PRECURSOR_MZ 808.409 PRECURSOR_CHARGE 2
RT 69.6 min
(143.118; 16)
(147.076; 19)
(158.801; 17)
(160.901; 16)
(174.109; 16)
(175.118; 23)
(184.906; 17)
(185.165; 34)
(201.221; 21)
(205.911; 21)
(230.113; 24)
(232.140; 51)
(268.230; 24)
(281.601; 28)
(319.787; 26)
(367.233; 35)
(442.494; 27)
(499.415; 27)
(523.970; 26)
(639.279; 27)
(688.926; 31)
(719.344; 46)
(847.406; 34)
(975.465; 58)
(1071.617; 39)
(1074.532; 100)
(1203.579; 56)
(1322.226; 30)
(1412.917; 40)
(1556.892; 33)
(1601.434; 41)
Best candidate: ELGLEVQQSDWVGR
Confidence: confident
Modifications: none
Elemental formula: C70H110N20O24
Monoisotopic mass: 1614.8002 Da
Share of listed intensity explained: 37%
Bonds covered: 7 of 13
Protein: Periplasmic chaperone PpiD (THSYN_17745, A0A2K8UAK7)
Organism: Candidatus Thiodictyon
Precursor neutral mass: 1614.803 Da
Stretches of unproven order: E1-L4, S9-V12
Fragment assignments: 175.118 y(1) | 232.140 y(2) | 719.344 y(6) | 847.406 y(7) | 975.465 y(8) | 1074.532 y(9) | 1203.579 y(10)

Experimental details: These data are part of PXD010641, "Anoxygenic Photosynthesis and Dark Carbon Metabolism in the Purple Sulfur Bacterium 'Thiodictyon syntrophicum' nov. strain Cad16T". Organism: Candidatus Thiodictyon syntrophicum str. Cad16. The sample: strain: Cad16T; genome: GCA_002813775.1; material: cells from in situ dialysis bag culture; medium: autotrophic Pfennig's medium II; setting: Lake Cadagno chemocline, in situ. Peptides were produced with trypsin as the protease. Fragmentation by HCD; spectra measured on Q Exactive.